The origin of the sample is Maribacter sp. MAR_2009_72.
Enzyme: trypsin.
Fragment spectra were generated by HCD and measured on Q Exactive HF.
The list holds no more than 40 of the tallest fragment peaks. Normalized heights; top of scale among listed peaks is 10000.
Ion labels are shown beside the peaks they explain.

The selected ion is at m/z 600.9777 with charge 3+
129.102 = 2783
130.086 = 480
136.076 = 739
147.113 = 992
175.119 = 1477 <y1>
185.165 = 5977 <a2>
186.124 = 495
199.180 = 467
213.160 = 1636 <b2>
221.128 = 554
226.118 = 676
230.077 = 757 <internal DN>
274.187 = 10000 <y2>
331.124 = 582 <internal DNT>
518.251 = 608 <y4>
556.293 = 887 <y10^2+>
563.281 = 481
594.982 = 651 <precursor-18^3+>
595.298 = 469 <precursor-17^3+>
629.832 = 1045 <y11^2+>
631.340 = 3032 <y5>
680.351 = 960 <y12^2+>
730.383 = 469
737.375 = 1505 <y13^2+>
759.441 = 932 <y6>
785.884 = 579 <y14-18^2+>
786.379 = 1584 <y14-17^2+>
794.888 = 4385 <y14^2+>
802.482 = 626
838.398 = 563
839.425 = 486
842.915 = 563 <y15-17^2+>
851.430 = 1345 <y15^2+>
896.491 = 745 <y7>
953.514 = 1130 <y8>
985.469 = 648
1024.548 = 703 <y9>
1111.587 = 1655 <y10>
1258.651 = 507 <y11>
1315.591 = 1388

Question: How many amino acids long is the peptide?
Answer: A total of 16 residues.

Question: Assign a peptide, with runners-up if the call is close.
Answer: VLDNTFSAGHKIEDVR, 99%